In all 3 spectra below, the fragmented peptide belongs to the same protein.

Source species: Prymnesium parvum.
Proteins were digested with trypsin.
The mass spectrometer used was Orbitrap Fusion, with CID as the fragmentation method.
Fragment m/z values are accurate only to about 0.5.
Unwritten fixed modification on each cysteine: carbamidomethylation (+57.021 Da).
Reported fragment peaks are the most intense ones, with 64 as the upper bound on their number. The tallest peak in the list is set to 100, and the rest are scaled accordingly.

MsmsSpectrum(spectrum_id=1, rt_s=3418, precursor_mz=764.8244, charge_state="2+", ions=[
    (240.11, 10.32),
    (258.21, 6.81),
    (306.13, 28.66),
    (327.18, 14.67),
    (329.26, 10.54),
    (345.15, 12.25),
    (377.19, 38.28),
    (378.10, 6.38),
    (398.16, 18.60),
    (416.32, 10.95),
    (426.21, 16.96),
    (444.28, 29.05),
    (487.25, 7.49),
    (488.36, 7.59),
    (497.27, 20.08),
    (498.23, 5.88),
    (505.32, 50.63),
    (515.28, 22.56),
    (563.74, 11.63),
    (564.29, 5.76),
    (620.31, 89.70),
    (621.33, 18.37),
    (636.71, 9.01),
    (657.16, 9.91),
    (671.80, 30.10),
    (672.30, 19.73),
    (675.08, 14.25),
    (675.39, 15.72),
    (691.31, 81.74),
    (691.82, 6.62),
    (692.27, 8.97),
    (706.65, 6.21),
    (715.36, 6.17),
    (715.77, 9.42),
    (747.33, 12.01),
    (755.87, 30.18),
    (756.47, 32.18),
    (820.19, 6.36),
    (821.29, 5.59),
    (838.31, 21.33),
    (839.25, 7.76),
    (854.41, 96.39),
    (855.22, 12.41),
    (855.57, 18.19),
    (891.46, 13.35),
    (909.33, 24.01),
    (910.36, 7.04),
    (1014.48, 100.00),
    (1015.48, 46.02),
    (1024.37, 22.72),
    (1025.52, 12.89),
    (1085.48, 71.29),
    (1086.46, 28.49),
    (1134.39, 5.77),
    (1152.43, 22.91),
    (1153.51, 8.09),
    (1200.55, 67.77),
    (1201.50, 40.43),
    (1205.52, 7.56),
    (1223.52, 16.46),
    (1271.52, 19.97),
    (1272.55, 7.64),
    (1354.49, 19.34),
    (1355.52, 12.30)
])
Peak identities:
b3-H2O: 240.11
b3: 258.21
y2: 306.13
b4: 329.26
y3: 377.19
y3 isotope: 378.10
b5-H2O: 426.21
b5: 444.28
y4-NH3: 488.36
b6-H2O: 497.27
y4: 505.32
b6: 515.28
y5: 620.31
y5 isotope: 621.33
y12++: 671.80
b7: 675.39
y6: 691.31
y13++: 715.77
parent-H2O++: 755.87
b8-H2O: 820.19
b8: 838.31
b8 isotope: 839.25
y7: 854.41
y7 isotope: 855.22
b9-H2O: 891.46
b9: 909.33
b9 isotope: 910.36
y8: 1014.48
y8 isotope: 1015.48
b10: 1024.37
b10 isotope: 1025.52
y9: 1085.48
y9 isotope: 1086.46
b11-H2O: 1134.39
b11: 1152.43
b11 isotope: 1153.51
y10: 1200.55
y10 isotope: 1201.50
b12-H2O: 1205.52
b12: 1223.52
y11: 1271.52
y11 isotope: 1272.55
b13: 1354.49
b13 isotope: 1355.52
Interpretation: VSAADACYADQAMR
Chance of being right: 0.99
Competing matches: none in contention

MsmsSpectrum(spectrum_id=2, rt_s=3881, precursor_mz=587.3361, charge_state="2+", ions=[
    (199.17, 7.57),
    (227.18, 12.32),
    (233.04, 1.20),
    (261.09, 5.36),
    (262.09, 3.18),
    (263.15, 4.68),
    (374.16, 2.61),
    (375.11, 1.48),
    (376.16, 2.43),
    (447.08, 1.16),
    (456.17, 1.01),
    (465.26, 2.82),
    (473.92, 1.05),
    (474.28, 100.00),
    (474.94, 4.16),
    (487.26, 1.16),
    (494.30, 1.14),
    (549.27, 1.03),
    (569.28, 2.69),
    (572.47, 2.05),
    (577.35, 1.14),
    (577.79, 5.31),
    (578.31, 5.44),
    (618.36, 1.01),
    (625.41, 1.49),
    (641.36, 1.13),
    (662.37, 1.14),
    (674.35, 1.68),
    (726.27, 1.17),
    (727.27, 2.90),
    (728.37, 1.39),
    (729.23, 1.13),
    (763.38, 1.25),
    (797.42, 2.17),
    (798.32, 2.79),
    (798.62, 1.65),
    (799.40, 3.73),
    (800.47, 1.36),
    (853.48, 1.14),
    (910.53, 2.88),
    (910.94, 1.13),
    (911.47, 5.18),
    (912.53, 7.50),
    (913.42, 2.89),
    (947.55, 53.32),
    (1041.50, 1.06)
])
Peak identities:
a2: 199.17
b2: 227.18
y9-H2O++: 465.26
y9++: 474.28
parent-H2O++: 578.31
a9: 912.53
y9: 947.55
Interpretation: LLPSTLEVSSK
Chance of being right: 0.99
Competing matches: none in contention

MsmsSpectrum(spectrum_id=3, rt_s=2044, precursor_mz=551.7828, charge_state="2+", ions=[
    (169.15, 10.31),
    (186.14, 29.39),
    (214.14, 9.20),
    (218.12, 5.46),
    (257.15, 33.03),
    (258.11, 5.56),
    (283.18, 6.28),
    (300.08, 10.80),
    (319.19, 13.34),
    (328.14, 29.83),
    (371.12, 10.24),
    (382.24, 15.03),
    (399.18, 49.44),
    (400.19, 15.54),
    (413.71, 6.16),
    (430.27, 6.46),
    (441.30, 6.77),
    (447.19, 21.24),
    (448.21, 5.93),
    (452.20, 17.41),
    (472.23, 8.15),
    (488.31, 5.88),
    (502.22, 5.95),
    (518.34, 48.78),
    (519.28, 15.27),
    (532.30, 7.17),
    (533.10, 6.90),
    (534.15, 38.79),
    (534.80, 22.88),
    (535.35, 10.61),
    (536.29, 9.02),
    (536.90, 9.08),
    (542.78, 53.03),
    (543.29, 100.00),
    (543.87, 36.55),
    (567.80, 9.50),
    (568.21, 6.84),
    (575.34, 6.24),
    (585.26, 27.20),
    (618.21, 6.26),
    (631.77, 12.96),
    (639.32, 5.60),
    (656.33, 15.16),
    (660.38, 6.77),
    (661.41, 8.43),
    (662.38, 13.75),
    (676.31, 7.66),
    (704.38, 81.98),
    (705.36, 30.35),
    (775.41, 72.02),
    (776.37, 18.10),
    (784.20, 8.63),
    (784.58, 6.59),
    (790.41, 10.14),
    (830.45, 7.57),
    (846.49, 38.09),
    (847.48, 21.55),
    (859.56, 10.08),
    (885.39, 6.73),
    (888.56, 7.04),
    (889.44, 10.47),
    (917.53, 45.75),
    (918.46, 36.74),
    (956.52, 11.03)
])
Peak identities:
b2-NH3: 169.15
b2: 186.14
y2: 218.12
b3: 257.15
a4: 300.08
y3: 319.19
b4: 328.14
b5-NH3: 382.24
b5: 399.18
b5 isotope: 400.19
y4-NH3: 430.27
y4: 447.19
y4 isotope: 448.21
y5: 518.34
y5 isotope: 519.28
parent-H2O++: 542.78
b6-NH3: 568.21
b6: 585.26
b7-NH3: 639.32
b7: 656.33
y6: 704.38
y6 isotope: 705.36
y7: 775.41
y7 isotope: 776.37
y8: 846.49
y8 isotope: 847.48
b9: 885.39
y9: 917.53
b10: 956.52
Interpretation: GQAAAWAQTAK
Chance of being right: 0.99
Competing matches: none in contention

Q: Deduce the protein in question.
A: LOV domain-containing protein (AB1Y20_009768, A0AB34K2J2).